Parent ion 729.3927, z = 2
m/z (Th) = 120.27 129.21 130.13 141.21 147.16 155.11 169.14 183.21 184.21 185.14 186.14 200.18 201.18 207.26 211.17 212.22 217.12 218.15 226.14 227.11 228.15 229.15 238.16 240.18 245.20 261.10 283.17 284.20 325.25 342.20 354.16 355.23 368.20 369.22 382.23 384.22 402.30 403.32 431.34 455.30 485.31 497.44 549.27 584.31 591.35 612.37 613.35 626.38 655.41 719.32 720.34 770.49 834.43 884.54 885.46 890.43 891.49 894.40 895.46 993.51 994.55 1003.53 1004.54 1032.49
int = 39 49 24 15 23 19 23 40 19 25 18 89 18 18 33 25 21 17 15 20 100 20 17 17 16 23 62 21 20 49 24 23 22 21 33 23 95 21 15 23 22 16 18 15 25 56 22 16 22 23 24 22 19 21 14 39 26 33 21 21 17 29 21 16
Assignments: 228.15 b(2); 200.18 a(2); 342.20 b(3); 129.21 y(1)-18; 890.43 y(8); 211.17 b(2)-17; 1003.53 y(9); 891.49 y(8) M+1; 591.35 y(5); 720.34 y(6); 261.10 y(2); 147.16 y(1); 455.30 b(4); 1004.54 y(9) M+1; 325.25 b(3)-17; 431.34 y(4)
Candidate peptides:
- NLNLLGLEC[+57.0215]GLNK (prob. 99%)
Modifications: carbamidomethylation on C9 | Elemental formula: C62H108N18O20S | Monoisotopic mass: 1456.7708 Da | Intensity explained: 34% | Cleavages seen: 9 of 12 | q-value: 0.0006 | Precursor neutral mass: 1456.771 Da | Residues whose order the peaks leave open: N1-L2, G6-L7, G10-L11

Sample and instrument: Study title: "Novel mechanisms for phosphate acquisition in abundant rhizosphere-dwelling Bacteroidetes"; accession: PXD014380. The biological material was derived from Flavobacterium sp. 316. Sample conditions: strain: DSM2064 (UW101); treatment: phosphate deplete; dose: 50 µM KH2PO4; medium: Minimal A medium with glucose. The peptides result from digestion with trypsin. Spectra were acquired on Orbitrap Fusion ETD. Expect fragment mass errors of up to 0.5 m/z.